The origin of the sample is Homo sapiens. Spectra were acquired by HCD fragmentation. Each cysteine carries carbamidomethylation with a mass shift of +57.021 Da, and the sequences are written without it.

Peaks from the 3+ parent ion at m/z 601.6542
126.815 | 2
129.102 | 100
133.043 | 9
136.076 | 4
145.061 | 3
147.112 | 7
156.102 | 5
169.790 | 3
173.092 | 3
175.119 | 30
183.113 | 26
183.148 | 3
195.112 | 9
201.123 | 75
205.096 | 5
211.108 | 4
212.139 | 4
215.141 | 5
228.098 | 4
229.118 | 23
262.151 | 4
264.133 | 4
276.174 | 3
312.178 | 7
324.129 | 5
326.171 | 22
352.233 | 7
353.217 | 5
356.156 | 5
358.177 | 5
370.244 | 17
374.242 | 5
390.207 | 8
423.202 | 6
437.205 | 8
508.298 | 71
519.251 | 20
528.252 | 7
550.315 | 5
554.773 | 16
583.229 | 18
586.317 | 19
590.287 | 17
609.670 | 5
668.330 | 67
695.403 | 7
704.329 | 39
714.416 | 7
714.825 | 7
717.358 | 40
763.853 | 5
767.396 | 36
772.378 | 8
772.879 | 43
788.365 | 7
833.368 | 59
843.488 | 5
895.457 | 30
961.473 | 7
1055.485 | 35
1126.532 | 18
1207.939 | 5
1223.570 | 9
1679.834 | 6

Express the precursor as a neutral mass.
Computed: 1801.941 Da. Method: (m/z − 1.00728) × 3.

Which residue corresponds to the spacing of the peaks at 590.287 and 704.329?
Between the peaks lies a gap of 114.042, matching asparagine (N), for which the residue mass is 114.043.

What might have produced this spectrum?
KLQPLDFKENAEQSR
Conf.: confident

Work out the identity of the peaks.
| m/z | ion |
|---|---|
| 175.119 | y1+ |
| 262.151 | y2+ |
| 326.171 | int. PLD |
| 352.233 | b3-H2O+ |
| 353.217 | b3-NH3+ |
| 370.244 | b3+ |
| 390.207 | y3+ |
| 519.251 | y4+ |
| 550.315 | b9++ |
| 554.773 | y9++ |
| 590.287 | y5+ |
| 695.403 | b6+ |
| 704.329 | y6+ |
| 717.358 | y12++ |
| 772.378 | y13-H2O++ |
| 772.879 | y13-NH3++ |
| 833.368 | y7+ |
| 961.473 | y8+ |
| 1223.570 | y10+ |

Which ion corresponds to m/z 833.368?
That peak, m/z 833.368, is y7+: the last 7 residues (ENAEQSR), charge 1+.

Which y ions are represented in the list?
y1, y2, y3, y4, y5, y6, y7, y8, y9, y10 and y12.

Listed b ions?
b3, b6 and b9.

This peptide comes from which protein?
Antithrombin-III (SERPINC1, P01008), residues 201 to 215.